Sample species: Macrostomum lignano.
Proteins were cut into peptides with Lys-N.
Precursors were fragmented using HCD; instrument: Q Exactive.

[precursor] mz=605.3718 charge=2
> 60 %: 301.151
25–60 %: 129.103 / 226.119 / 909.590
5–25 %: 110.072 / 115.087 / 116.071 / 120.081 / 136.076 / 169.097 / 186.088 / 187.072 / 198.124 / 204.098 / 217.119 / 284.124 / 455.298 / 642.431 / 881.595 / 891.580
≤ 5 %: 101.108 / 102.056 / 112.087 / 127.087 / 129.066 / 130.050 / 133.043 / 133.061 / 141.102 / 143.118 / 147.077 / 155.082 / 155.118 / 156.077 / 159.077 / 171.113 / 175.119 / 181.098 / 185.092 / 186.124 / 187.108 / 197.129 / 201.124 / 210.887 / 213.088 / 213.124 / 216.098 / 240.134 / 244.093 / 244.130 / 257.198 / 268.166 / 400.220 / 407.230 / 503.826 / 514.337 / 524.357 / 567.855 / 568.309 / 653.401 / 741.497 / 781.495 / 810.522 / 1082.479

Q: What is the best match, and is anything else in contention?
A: KKKGSLPAVPQG 0.99

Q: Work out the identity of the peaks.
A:
301.15 y3
909.59 b9
226.12 internal PQ
284.12 y3-NH3
204.10 y2
642.43 b6
186.09 y2-H2O
169.10 internal PA
881.60 a9
198.12 internal PQ-CO
187.07 y2-NH3
891.58 b9-H2O
455.30 b9²⁺
810.52 b8
141.10 internal PA-CO
503.83 b10²⁺
268.17 internal PAV
257.20 b2
567.86 b11²⁺
101.11 a1
400.22 y4
143.12 internal AV-CO
201.12 internal SL
171.11 internal AV
568.31 y6
197.13 internal VP
186.12 internal KG

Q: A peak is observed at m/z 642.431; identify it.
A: m/z 642.431 = b6; the first 6 residues (KKKGSL), charge 1+.

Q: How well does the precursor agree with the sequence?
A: That is an error of +4.1 ppm, since the calculated m/z is 605.3693.

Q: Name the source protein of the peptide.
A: Histone H2A (A0A1I8IR38), residues 121 to 132.